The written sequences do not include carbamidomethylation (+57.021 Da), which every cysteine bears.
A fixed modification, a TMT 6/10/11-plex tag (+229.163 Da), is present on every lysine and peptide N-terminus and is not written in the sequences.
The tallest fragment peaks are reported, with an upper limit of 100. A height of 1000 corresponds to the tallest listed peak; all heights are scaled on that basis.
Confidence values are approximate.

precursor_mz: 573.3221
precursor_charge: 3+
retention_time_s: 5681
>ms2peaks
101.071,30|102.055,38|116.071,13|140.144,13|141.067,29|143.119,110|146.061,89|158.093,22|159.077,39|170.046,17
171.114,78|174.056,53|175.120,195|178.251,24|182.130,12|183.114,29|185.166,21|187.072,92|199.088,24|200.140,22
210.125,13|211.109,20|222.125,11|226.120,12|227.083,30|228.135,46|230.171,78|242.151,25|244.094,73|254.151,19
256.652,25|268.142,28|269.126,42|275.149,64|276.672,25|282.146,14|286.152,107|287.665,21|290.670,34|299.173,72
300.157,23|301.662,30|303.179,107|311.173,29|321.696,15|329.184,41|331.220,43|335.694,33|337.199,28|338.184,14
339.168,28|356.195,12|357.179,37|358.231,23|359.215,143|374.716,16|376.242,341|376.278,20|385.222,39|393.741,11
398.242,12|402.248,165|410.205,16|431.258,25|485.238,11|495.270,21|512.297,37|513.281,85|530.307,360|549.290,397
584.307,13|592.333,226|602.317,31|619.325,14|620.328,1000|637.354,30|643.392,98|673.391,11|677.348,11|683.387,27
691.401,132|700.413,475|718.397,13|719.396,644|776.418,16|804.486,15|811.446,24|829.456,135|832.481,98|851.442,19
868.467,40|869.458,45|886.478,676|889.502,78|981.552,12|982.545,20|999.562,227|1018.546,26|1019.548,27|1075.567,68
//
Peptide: EW[Trp->Kynurenin]AVLGEGIQVQR, 90%
Mods: oxidation to kynurenine on W2; Theoretical neutral mass: 1716.9362 Da; Precursor mass error: +4.8 ppm; Backbone bonds with an ion: 12 of 12; Order taken from the database: none
Ions assigned: 175.12 (y1); 303.18 (y2); 402.25 (y3); 530.31 (y4); 643.39 (y5); 700.41 (y6); 829.46 (y7); 886.48 (y8); 999.56 (y9); 359.22 (b1); 549.29 (b2); 620.33 (b3); 719.40 (b4); 832.48 (b5); 889.50 (b6); 1018.55 (b7); 1075.57 (b8); 158.09 (y1-NH3); 286.15 (y2-NH3); 385.22 (y3-NH3); 512.30 (y4-H2O); 513.28 (y4-NH3); 683.39 (y6-NH3); 811.45 (y7-H2O); 868.47 (y8-H2O); 869.46 (y8-NH3); 981.55 (y9-H2O); 982.55 (y9-NH3); 602.32 (b3-H2O); 331.22 (a1); 592.33 (a3); 691.40 (a4); 804.49 (a5); 143.12 (int(AV-CO)); 159.08 (int(GE-CO)); 171.11 (int(AV)); 187.07 (int(GE)); 200.14 (int(QV-CO)); 228.14 (int(QV)); 242.15 (int(IQ)); 244.09 (int(GEG)); 282.15 (int(LGE-H2O)); 299.17 (int(GIQ)); 300.16 (int(LGE)); 356.20 (int(QVQ)); 357.18 (int(LGEG)); 398.24 (int(GIQV)); 101.07 (Q immonium); 102.06 (E immonium); 230.17 (cleaved tag); 1019.55 (b7 iso1)

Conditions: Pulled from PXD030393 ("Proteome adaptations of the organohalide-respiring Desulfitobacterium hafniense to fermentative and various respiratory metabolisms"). Sample source (organism): Desulfitobacterium hafniense DCB-2. Sample conditions: strain: DCB-2; material: cells; extract: OFF-Gel peptide fraction; fraction: 02. Digestion enzyme: trypsin. Note that the data were acquired on Orbitrap Fusion Lumos with HCD fragmentation.